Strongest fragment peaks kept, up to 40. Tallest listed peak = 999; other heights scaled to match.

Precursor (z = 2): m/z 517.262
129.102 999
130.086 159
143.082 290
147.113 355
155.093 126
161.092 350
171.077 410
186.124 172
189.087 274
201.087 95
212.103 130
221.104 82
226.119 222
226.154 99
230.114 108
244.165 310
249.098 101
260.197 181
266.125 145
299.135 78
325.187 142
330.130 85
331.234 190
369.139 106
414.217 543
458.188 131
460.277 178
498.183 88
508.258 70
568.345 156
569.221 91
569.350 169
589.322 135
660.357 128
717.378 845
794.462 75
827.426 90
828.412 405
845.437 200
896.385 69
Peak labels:
ion	m/z
y1 +K	147.113
y2 +L	260.197
y3 +A	331.234
y4 +E	460.277
y5 +E	589.322
y6 +A	660.357
y7 +G	717.378
y8 +Q	845.437
b2 +ST	189.087
y1-H2O	129.102
y1-NH3	130.086
y8-H2O	827.426
y8-NH3	828.412
y8-H2O²⁺	414.217
b2-H2O	171.077
b3-H2O	299.135
a2	161.092
p-H2O²⁺	508.258
internal AE	201.087
internal TQ-H2O	212.103
internal TQ	230.114
internal AEE	330.130
Best match: STQGAEEALK
Chance of being right: 0.99
PTMs: none
Calculated mass: 1032.5088 Da
Matched intensity: 70%
Backbone bonds with an ion: 8 of 9
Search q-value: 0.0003
Protein: Plectin (PLEC, A0A3Q1MRS3)
Protein positions: 1264-1273
Protein's organism: Bos taurus
Order not fixed by the main ion series: S1-T2

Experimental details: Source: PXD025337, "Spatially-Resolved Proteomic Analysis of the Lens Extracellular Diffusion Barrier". The biological source of the sample is Bos taurus. The study characterises proteins that may form the extracellular diffusion barrier in the bovine lens. Three regions of the lens cortex, defined by dye penetration, were isolated by laser capture microdissection. Soluble and insoluble protein fractions from each region were compared by quantitative proteomics. Sample details: material: lens cortex (laser capture microdissected). Digestion: trypsin. Tandem mass spectra were obtained on Q Exactive Plus by means of HCD fragmentation.